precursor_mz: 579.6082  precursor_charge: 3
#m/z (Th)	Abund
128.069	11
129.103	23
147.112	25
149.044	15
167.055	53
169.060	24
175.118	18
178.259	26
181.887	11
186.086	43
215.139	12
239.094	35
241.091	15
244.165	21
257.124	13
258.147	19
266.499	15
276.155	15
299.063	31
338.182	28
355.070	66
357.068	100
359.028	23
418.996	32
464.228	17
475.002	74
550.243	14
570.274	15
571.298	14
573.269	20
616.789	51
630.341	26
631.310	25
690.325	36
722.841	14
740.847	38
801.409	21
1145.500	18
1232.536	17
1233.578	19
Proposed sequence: ANATFSSEQGNPKEEK
Certainty: 0.99
Intensity explained: 32%
Order not fixed by the main ion series: A1-N2, S7-Q9, G10-N11, P12-E14
Fragment annotation: y1-H2O 129.103, y1 147.112, b2-NH3 169.060, b2 186.086, b3 257.124, y2-H2O 258.147, y2 276.155, y10^2+ 573.269, y11^2+ 616.789, y5 630.341, y12^2+ 690.325, y13^2+ 740.847, y7 801.409

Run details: Conditions of this sample: organism: Saccharomyces cerevisiae. Digestion protease: trypsin. Spectra were acquired by HCD fragmentation.